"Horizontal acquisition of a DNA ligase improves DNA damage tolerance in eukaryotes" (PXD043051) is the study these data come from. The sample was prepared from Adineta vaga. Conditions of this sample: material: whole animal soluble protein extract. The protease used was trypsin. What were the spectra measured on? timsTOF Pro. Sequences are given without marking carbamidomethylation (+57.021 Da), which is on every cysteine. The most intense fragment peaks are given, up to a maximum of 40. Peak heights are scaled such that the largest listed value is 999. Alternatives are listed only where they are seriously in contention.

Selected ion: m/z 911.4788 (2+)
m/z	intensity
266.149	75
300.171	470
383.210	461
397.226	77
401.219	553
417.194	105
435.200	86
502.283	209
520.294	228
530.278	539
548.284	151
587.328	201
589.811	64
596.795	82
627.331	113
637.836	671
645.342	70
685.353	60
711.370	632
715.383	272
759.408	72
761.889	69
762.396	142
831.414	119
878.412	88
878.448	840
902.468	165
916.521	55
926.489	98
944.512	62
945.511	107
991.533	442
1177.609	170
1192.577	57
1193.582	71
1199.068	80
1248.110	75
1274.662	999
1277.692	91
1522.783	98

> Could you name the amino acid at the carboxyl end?
Arginine, i.e. R.

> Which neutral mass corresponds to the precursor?
The value is 1820.943 Da, the product of (m/z − 1.00728) and 2.

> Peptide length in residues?
The peptide is 14 residues long.

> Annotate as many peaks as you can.
1274.662 (y10), 878.448 (y7), 637.836 (y10²⁺), 711.370 (y11²⁺), 401.219 (b3), 530.278 (b4-H2O), 300.171 (b2), 383.210 (b3-H2O), 991.533 (y8), 715.383 (y6), 520.294 (a4), 587.328 (y5), 1177.609 (y9), 902.468 (precursor-H2O²⁺), 548.284 (b4), 831.414 (b6), 627.331 (b5-H2O), 417.194 (int(WTF-H2O)), 926.489 (b7-H2O), 1522.783 (y12), 435.200 (int(WTF)), 397.226 (int(PWI)), 645.342 (b5), 761.889 (y12²⁺), 944.512 (b7)

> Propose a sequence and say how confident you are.
LWTFPWIYQNNLAR (0.99)

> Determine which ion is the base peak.
That peak, m/z 1274.662, is y10: the last 10 residues (PWIYQNNLAR), charge 1+.

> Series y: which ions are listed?
y5, y6, y7, y8, y9, y10, y11 and y12.

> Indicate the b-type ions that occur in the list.
b2, b3, b4, b5, b6 and b7.